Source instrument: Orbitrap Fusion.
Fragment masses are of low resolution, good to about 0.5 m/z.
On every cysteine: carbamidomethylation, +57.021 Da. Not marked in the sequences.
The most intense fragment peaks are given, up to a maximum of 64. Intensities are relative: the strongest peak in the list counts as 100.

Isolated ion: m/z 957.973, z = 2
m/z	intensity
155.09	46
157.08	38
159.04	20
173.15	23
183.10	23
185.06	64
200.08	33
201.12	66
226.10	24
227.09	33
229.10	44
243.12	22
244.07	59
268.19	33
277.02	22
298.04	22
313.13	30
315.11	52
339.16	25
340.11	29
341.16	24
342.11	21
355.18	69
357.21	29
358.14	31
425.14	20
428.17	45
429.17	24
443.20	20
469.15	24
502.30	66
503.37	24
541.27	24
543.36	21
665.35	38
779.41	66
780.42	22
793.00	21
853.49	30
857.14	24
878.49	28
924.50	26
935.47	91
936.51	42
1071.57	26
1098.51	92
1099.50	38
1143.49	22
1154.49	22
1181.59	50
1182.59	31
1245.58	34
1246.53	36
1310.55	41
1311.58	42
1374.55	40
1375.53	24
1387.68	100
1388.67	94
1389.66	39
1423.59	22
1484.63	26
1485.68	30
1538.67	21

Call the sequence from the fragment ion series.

The 2+ precursor at m/z 957.973 corresponds to a neutral mass of 1913.931 Da.

Beginning at water plus a proton (19.018), read the y ions from the C-terminus:
y? 155.09: +136.07 = an unread stretch
y? 268.19: +113.10 = L/I
y? 355.18: +86.99 = S
y? 502.30: +147.12 = F
y? 665.35: +163.05 = Y
y? 779.41: +114.06 = N
y? 878.49: +99.08 = V
y? 935.47: +56.98 = G
y? 1098.51: +163.04 = Y
y? 1245.58: +147.07 = perhaps F, or M(+15.99)
y? 1374.55: +128.97 = E
Intact peptide (MH+) less the final y ion: 540.39 = an unread stretch

Take a proton (1.007) as the start and read the b series from the N-terminus:
b2 185.06: +184.05 = maybe A + L/I, or P + S; order not shown
b3 313.13: +128.07 = K/Q
b4 428.17: +115.04 = D
b5 541.27: +113.10 = L/I

Putting the steps together: (184.05 Da)(K/Q)DLE(147.07 Da)YGVNYFSL(136.07 Da). This is not a full sequence. Leu and Ile weigh the same, so both are written L.

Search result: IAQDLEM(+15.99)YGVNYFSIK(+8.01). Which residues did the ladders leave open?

Gap 184.05 -> IA (184.121)
Gap 147.07 -> M(+15.99) (147.035)
Gap 136.07 -> K(+8.01) (136.109)
The whole peptide comes to 1913.932 Da, against 1913.931 measured.

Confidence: very strong, 99%
What each peak is: y(9)+ (1098.51); y(8)+ (935.47); y(3)+ (355.18); y(4)+ (502.30); y(6)+ (779.41); b(2)+ (185.06); y(1)+ (155.09); b(4)+ (428.17); y(8)+ M+1 (936.51); y(11)+ (1374.55); y(9)+ M+1 (1099.50); y(5)+ (665.35); a(2)+ (157.08); y(10)+ (1245.58); y(2)+ (268.19); b(3)+ (313.13); y(7)+ (878.49); y(11)+ M+1 (1375.53); y(4)+ M+1 (503.37); b(5)+ (541.27); y(6)+ M+1 (780.42); y(13)-H2O++ (793.00)